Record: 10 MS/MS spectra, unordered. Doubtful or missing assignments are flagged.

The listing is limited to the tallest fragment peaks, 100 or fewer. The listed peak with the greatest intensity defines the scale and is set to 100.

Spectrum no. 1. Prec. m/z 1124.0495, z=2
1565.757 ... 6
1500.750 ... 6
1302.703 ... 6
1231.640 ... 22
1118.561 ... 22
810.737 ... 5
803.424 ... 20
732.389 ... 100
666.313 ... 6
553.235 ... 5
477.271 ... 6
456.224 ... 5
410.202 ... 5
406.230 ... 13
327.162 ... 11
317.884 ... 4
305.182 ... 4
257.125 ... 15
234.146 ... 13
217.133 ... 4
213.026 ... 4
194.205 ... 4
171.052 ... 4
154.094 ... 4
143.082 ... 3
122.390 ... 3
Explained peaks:
234.146  y2
305.182  y3
406.230  y4
477.271  y5
732.389  y8
803.424  y9
1118.561  y12
1231.640  y13
1302.703  y14
143.082  b2
257.125  b3
456.224  b5
1500.750  y16-64
553.235  b6-17
666.313  b7-17
Peptide: AANAQNLDM(+15.99)ALSDLAPSAATASK
Estimated confidence: 99%
Precursor mass error: -0.2 ppm | Bond coverage: 12 of 22 | Order not shown by the fragments: A4-Q5, N6-M9, S12-L14, P16-A18, S22-K23

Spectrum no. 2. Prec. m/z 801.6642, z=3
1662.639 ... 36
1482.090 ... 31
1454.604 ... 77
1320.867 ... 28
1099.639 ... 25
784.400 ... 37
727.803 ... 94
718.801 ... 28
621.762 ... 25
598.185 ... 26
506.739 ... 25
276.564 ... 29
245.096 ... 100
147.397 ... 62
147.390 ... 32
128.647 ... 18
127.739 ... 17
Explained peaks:
506.739  y8^2+
621.762  y10^2+
1454.604  y12
727.803  y12^2+
718.801  y12-18^2+
Peptide: DDPM(+15.99)VDLFPDDDHDDNRNNK
Estimated confidence: 60%

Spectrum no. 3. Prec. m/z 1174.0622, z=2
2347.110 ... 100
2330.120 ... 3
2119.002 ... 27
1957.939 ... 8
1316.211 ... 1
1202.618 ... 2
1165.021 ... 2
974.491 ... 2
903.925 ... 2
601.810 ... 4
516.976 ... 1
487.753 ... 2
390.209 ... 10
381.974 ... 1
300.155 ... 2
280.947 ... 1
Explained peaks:
390.209  y3
974.491  y8
1202.618  y10
601.810  y10^2+
2119.002  y18
300.155  b3
2347.110  parent
Peptide: LDALEQMTQDLDRELADSQR
Estimated confidence: 90%
Precursor mass error: -1.0 ppm | Bond coverage: 5 of 19 | Order not shown by the fragments: L1-D2, L4-D10, L11-D12, R13-D17, S18-R20

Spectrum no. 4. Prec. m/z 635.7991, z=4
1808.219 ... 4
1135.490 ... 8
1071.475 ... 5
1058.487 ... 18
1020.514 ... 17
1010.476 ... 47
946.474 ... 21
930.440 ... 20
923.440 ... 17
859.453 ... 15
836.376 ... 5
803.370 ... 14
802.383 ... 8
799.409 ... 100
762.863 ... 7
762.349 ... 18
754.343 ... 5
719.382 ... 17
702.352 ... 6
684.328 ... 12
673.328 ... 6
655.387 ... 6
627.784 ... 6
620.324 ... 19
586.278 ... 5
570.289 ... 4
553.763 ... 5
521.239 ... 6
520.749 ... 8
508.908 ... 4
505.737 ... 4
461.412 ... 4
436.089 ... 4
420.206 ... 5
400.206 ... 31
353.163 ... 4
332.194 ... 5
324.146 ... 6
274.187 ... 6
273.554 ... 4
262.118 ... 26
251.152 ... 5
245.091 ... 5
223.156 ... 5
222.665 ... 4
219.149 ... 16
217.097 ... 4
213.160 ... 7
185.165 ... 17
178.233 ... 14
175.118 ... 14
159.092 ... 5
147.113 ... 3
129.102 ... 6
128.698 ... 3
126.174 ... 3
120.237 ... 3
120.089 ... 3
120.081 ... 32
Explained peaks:
147.113  y1
332.194  y3
702.352  y7
799.409  y8
400.206  y8^2+
570.289  b4
684.328  b5
762.349  b12^2+
129.102  y1-18
219.149  a2
120.081  Imm-F
159.092  Imm-W
Peptide: VFWHNPENKQENM(+15.99)APGGQQANK
Estimated confidence: 90%
Precursor mass error: +0.4 ppm | Bond coverage: 7 of 21 | Order not shown by the fragments: V1-H4, P6-N12, M13-A14, G16-Q19, A20-N21

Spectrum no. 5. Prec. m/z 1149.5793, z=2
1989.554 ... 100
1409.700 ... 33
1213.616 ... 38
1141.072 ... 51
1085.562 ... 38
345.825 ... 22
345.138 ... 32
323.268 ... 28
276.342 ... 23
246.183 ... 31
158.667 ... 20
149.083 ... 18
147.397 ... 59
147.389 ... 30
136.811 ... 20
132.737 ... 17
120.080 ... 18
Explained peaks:
246.183  y2
1409.700  y13
345.138  b3
1213.616  b10
1141.072  parent-17^2+
120.080  Imm-F
Peptide: ENTFIQRPNIFSGFGEQSVK
Estimated confidence: 60%

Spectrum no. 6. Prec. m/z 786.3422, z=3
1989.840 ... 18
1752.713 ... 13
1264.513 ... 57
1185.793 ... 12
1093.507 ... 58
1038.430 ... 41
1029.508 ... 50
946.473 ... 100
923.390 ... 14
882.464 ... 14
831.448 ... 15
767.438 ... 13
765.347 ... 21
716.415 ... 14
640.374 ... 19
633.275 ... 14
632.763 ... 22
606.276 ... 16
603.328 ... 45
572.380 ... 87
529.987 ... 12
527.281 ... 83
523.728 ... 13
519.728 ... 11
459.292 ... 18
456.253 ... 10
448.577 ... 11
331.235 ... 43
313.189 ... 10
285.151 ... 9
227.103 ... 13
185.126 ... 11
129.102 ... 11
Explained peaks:
606.276  y5
923.390  y8
1038.430  y9
1264.513  y11
632.763  y11^2+
603.328  b5
716.415  b6
831.448  b7
946.473  b8
1093.507  b9
129.102  y1-18
1029.508  b9-64
227.103  PE internal
Peptide: RVM(+15.99)SLLDDM(+15.99)PEDTSETDENK
Estimated confidence: 90%
Precursor mass error: +0.1 ppm | Bond coverage: 8 of 19 | Order not shown by the fragments: R1-L5, P10-E11, T13-E15, T16-K20

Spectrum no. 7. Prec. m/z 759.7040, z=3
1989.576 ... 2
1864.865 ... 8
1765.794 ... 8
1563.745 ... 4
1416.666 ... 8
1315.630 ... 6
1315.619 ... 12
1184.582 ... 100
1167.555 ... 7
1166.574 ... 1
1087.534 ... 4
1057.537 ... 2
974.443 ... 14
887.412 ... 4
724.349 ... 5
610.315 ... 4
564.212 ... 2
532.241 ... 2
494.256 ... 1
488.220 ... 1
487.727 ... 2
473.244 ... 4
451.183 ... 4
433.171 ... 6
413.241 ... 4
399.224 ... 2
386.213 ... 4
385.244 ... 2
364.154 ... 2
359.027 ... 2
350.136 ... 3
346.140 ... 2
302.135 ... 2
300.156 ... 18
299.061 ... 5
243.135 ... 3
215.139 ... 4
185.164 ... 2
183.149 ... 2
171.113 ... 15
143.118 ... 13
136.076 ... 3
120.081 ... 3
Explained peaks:
386.213  y3
473.244  y4
610.315  y5
724.349  y6
887.412  y7
974.443  y8
487.727  y8^2+
1087.534  y9
1184.582  y10
1315.619  y11
1416.666  y12
1563.745  y13
1765.794  y15
1864.865  y16
171.113  b2
300.156  b3
413.241  b4
1166.574  y10-18
1167.555  y10-17
143.118  a2
385.244  a4
215.139  LE-28 internal
243.135  LE internal
302.135  VSD internal
346.140  DFT-18 internal
350.136  SDF internal
364.154  DFT internal
451.183  SDFT internal
120.081  Imm-F
136.076  Imm-Y
Peptide: GLEIVSDFTMPISYNHSPNR
Estimated confidence: 99%
Precursor mass error: +0.3 ppm | Bond coverage: 15 of 19 | Order not shown by the fragments: G1-L2, S6-D7, P18-R20

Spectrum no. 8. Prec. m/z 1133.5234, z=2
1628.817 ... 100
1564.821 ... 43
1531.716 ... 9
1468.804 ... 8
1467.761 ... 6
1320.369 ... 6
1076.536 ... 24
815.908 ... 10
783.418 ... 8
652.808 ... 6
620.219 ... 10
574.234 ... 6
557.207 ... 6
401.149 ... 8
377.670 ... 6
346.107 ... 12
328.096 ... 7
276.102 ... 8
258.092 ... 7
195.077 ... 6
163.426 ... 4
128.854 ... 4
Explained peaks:
1076.536  y9
1628.817  y15
276.102  b2
1467.761  y14-64
1564.821  y15-64
258.092  b2-18
346.107  b3-17
620.219  b6-18
Peptide: QM(+15.99)SMGSPPGLTSPLNM(+15.99)SIEEK
Estimated confidence: 55%

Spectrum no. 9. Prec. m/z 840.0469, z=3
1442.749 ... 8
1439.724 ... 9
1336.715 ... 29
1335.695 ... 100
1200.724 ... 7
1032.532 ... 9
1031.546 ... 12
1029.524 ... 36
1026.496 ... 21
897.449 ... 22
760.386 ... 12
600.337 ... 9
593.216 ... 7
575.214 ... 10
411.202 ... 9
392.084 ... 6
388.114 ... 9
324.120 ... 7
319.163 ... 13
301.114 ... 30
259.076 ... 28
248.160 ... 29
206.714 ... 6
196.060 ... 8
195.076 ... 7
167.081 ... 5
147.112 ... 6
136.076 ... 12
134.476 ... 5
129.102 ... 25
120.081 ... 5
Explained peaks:
147.112  y1
319.163  y3
760.386  y8
897.449  y9
1026.496  y10
1335.695  y13
129.102  y1-18
259.076  b2-18
388.114  b3-18
136.076  Imm-Y
Peptide: EM(+15.99)EEQDLYEPLVEHSSGPLGDK
Estimated confidence: 90%
Precursor mass error: -1.1 ppm | Bond coverage: 6 of 21 | Order not shown by the fragments: E1-E9, P10-V12, S15-L19, G20-D21

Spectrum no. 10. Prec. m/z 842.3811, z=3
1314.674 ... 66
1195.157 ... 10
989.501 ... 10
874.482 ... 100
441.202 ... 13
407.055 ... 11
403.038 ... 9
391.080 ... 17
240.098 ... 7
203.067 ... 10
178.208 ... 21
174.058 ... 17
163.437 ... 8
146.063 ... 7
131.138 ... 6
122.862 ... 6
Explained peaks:
874.482  y8
989.501  y9
1314.674  y12
174.058  b1
146.063  a1
Peptide: (+42.01)-MDDFGDNFVQPEVDPAAEFLAR
Estimated confidence: 60%

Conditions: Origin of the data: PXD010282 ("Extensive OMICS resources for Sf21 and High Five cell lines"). The study's record names Spodoptera frugiperda and Trichoplusia ni. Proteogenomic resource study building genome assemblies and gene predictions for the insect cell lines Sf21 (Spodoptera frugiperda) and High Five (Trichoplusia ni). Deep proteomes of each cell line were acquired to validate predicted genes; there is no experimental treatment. Digestion: trypsin. Peaks come from MaxQuant's processed lists, in which most multiply charged fragments are given as 1+.